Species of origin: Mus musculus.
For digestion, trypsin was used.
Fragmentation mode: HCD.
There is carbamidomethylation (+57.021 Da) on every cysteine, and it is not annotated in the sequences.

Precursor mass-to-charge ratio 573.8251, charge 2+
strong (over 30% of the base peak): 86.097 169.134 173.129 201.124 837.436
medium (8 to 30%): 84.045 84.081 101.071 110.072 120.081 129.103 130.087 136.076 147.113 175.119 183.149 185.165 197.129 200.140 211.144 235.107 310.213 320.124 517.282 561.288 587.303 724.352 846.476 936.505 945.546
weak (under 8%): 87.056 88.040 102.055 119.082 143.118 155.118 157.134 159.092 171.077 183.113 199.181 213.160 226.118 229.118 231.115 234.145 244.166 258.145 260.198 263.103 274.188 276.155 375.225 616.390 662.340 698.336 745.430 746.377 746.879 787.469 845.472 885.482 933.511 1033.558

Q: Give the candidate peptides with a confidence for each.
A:
- IPVLYGEVEK, probability 99%

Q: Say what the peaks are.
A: 86.097 [imm L/I]; 837.436 [y7]; 129.103 [y1-H2O]; 147.113 [y1]; 136.076 [imm Y]; 724.352 [y6]; 84.081 [imm K-NH3]; 211.144 [b2]; 936.505 [y8]; 310.213 [b3]; 183.149 [a2]; 517.282 [y9^2]; 130.087 [y1-NH3]; 561.288 [y5]; 84.045 [imm E-H2O]; 102.055 [imm E]; 375.225 [y3]; 258.145 [y2-H2O]; 1033.558 [y9]; 276.155 [y2]

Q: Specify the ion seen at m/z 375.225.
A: The m/z 375.225 peak is y3, meaning the last 3 residues (VEK), charge 1+.